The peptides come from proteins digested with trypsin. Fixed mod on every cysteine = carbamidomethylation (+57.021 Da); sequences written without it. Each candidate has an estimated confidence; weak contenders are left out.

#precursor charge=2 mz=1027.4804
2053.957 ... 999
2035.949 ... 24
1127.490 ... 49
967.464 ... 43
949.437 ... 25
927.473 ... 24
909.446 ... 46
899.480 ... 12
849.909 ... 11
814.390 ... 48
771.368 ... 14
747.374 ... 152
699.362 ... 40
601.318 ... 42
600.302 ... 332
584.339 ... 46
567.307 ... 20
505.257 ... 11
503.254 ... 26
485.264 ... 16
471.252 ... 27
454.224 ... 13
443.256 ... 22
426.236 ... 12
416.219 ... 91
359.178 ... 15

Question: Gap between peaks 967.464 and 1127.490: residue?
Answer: The residue mass of cysteine (C) with carbamidomethylation is 160.031, which matches the gap of 160.026.

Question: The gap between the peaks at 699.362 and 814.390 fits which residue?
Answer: A difference of 115.028 is observed; it matches aspartate (D), residue mass 115.027.

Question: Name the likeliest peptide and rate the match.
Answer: GVSNLLDDICGYFPSPSGR
Est. probability: 99%

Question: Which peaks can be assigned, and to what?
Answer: y4 at 416.219 | y5 at 503.254 | y6 at 600.302 | y7 at 747.374 | y9 at 967.464 | y10 at 1127.490 | y17 2+ at 949.437 | b5 at 471.252 | b6 at 584.339 | b7 at 699.362 | b8 at 814.390 | b9 at 927.473 | b5-NH3 at 454.224 | b6-NH3 at 567.307 | a5 at 443.256 | a9 at 899.480 | parent at 2053.957

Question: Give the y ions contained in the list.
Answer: y4, y5, y6, y7, y9, y10 and y17.